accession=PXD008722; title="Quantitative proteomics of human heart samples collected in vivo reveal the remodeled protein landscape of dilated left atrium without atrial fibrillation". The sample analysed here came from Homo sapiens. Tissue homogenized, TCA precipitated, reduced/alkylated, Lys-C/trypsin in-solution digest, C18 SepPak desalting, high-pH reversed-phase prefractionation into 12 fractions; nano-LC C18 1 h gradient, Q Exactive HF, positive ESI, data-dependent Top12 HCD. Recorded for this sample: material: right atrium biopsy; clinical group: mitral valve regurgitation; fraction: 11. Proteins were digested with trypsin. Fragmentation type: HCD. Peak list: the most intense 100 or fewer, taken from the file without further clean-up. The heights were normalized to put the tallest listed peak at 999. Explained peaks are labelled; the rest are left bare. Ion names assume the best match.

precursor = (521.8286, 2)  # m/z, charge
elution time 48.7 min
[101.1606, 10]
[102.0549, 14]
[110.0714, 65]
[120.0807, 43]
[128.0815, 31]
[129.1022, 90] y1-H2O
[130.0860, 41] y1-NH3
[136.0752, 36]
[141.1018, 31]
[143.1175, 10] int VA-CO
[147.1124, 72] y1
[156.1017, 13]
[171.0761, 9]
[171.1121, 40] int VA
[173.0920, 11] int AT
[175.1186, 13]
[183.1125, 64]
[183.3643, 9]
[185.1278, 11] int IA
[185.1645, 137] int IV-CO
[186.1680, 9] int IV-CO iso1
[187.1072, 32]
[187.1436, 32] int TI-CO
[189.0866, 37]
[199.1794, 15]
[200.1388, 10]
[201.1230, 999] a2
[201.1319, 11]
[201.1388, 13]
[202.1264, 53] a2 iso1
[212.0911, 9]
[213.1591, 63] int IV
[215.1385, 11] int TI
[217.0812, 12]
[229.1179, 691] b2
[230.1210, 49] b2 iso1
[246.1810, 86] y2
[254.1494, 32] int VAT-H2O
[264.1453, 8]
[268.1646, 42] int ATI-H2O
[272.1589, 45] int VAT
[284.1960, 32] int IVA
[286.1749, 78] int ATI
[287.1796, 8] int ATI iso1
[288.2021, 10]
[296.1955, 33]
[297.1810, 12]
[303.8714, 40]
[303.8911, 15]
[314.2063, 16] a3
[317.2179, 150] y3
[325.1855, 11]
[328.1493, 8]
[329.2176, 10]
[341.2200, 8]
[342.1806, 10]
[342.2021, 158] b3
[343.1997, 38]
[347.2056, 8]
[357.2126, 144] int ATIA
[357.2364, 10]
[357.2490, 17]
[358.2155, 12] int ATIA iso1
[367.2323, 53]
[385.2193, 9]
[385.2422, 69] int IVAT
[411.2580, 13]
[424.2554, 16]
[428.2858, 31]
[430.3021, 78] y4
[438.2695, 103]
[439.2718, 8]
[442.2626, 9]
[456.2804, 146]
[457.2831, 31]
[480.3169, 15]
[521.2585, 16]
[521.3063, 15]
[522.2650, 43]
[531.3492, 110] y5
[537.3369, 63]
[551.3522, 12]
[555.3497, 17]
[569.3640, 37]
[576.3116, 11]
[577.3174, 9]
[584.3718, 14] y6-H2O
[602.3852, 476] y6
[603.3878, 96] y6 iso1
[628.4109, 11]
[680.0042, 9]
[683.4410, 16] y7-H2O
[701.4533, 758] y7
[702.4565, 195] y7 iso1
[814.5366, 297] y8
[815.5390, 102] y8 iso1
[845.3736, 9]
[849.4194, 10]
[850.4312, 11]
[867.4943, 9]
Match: DLIVATIAVK (confidence 0.99)
Chemical formula: C48H87N11O14 | Precursor error: -0.7 ppm | Matched intensity: 79% | Cleavages seen: 8 of 9 | Species: Homo sapiens